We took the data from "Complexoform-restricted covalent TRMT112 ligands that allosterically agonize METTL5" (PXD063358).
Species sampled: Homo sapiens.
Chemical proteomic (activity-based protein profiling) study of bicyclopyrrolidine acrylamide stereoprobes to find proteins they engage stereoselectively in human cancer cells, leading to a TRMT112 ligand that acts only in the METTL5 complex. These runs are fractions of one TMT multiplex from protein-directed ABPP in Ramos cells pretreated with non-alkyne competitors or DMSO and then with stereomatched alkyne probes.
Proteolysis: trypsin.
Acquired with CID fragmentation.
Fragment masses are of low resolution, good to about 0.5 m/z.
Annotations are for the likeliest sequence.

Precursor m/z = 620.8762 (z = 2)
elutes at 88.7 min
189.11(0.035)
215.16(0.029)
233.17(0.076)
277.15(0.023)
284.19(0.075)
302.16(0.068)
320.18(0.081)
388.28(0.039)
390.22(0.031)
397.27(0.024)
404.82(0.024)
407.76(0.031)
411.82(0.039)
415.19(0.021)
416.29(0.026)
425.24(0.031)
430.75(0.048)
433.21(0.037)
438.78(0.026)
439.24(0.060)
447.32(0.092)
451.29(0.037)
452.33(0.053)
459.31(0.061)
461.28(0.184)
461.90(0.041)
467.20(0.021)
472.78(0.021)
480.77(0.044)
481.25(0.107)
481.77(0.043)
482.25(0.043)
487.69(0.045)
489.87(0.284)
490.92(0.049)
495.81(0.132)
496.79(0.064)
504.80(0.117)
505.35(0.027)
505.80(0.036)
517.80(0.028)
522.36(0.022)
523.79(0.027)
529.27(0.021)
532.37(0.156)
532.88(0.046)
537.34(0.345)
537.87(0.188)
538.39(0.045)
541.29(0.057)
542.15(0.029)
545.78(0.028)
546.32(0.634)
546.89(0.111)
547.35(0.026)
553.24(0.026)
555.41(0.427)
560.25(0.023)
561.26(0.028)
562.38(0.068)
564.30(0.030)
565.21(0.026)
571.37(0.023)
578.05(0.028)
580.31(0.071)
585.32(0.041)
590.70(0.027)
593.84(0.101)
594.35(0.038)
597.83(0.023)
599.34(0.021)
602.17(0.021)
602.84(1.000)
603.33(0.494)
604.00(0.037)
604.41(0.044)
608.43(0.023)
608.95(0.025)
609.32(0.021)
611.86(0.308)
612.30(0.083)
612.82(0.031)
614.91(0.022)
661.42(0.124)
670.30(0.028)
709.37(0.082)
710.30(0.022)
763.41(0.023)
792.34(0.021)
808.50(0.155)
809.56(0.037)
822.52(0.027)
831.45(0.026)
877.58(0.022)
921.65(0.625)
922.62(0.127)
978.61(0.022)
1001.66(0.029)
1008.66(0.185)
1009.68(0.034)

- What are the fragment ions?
  m/z 233.17: y(2) +TL
m/z 320.18: y(3) +S
m/z 433.21: y(4) +L
m/z 580.31: y(5) +F
m/z 709.37: y(6) +E
m/z 532.37: b(2) +VK[+304.2071]
m/z 661.42: b(3) +E
m/z 808.50: b(4) +F
m/z 921.65: b(5) +L
m/z 461.28: b(5)++
m/z 1008.66: b(6) +S
m/z 504.80: b(6)++
m/z 555.41: b(7)++ +T
m/z 215.16: y(2)-H2O
m/z 302.16: y(3)-H2O
m/z 611.86: precursor-H2O++
m/z 710.30: y(6) M+1
m/z 809.56: b(4) M+1
m/z 922.62: b(5) M+1
m/z 1009.68: b(6) M+1

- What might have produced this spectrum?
  - VK[+304.2071]EFLSTL (high, 99%)

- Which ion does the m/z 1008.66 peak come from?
  The ion observed at m/z 1008.66 is b(6). It represents the first 6 residues (VKEFLS), charge 1+.

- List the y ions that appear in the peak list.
  y2, y3, y4, y5 and y6.

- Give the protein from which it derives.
  Deoxycytidine kinase (DCK, P27707), residues 253 to 260.

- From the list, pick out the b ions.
  b2, b3, b4, b5, b6 and b7.